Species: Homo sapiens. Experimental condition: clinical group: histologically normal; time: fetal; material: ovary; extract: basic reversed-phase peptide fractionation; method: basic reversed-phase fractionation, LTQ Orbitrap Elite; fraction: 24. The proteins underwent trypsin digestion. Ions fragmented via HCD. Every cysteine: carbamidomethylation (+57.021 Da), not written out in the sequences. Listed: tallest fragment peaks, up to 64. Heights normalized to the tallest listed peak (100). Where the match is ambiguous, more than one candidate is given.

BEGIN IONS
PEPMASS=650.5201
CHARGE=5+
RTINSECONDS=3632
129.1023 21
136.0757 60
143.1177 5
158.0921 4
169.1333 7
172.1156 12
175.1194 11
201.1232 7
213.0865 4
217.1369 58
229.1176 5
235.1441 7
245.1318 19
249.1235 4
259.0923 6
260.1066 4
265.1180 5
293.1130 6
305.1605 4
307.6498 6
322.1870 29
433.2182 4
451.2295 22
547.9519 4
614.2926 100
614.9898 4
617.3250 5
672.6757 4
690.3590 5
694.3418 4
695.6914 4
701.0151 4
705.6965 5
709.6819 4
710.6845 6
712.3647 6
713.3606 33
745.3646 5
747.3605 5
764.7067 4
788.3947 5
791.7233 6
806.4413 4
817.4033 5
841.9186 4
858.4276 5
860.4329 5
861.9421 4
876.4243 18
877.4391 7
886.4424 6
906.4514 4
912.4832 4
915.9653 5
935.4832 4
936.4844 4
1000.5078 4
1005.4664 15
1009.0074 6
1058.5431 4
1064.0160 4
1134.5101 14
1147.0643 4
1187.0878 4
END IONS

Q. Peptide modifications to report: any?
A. No reportable modification.

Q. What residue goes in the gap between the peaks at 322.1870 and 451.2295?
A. The separation is 129.0425, consistent with glutamate (E) at residue mass 129.0426.

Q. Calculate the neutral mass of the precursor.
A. 3247.564 Da. Working: subtract the proton mass 1.00728 from the m/z, then multiply by 5.

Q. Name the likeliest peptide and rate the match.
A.
1) MIMQDKLEKERNDAKNAVEEYVYEFR - 99%

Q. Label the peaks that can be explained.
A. 614.2926: y4, 136.0757: imm(Y), 217.1369: a2, 713.3606: y5, 322.1870: y2, 451.2295: y3, 245.1318: b2, 876.4243: y6, 1005.4664: y7, 1134.5101: y8, 175.1194: y1, 201.1232: internal-VE-28, 877.4391: y21^3, 307.6498: y4^2, 293.1130: internal-EY, 259.0923: internal-EE, 791.7233: b20^3, 229.1176: internal-VE, 860.4329: b7, 265.1180: internal-EY-28, 705.6965: b18^3, 915.9653: b15^2, 260.1066: internal-MQ, 433.2182: y3-18, 1187.0878: b20^2, 158.0921: y1-17, 672.6757: b17^3, 305.1605: y2-17

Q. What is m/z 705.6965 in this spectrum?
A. Identity of m/z 705.6965: b18^3 - the first 18 residues (MIMQDKLEKERNDAKNAV), charge 3+.

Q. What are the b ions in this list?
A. b2, b7, b15, b17, b18 and b20.

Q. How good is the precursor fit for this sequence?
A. By calculation the m/z is 650.5201, which means an error of 0.0 ppm.

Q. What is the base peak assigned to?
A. The peak at m/z 614.2926 is the ion y4, which here means the last 4 residues (YEFR), charge 1+.